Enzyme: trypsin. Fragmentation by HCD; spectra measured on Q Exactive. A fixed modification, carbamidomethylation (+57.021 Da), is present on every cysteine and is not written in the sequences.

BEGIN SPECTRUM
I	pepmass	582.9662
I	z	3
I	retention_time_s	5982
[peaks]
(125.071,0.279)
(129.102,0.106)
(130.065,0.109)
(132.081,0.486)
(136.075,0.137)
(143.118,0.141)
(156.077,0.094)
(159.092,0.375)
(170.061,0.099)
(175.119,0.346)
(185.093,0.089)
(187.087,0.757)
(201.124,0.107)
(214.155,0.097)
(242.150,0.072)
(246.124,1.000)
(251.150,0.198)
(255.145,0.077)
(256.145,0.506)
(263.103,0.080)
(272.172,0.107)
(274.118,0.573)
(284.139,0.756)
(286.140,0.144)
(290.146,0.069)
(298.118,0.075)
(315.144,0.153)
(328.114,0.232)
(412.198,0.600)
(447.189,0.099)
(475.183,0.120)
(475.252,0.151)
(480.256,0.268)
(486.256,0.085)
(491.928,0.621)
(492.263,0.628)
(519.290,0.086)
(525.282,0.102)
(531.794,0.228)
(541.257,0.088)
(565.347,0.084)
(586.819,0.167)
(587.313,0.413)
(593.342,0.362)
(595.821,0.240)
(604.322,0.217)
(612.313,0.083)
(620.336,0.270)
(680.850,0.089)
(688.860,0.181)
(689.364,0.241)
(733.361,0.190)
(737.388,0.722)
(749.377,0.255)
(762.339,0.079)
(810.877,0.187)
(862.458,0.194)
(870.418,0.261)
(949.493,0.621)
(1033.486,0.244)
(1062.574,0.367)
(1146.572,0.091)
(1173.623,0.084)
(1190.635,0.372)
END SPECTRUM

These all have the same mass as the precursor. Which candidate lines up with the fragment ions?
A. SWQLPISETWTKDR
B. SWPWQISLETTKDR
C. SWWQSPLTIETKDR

Answer: B

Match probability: 99%
Fragment ions:
a2: 246.124
internal WP: 284.139
y12++: 737.388
y12+++ M+1: 492.263
y8: 949.493
y12+++: 491.928
internal PWQ: 412.198
b2: 274.118
internal WP-CO: 256.145
y10-NH3++: 587.313
immonium W: 159.092
y10: 1190.635
y9: 1062.574
y1: 175.119
y5: 620.336
y6: 749.377
y11++ M+1: 689.364
y10++: 595.821
y9++: 531.794
y7: 862.458
y11++: 688.860
y10-H2O++: 586.819
internal WQ: 315.144
y8++: 475.252
internal IS: 201.124
internal PWQI: 525.282
internal QI-CO: 214.155
y4: 519.290
internal PWQIS: 612.313
internal QI: 242.150
y2: 290.146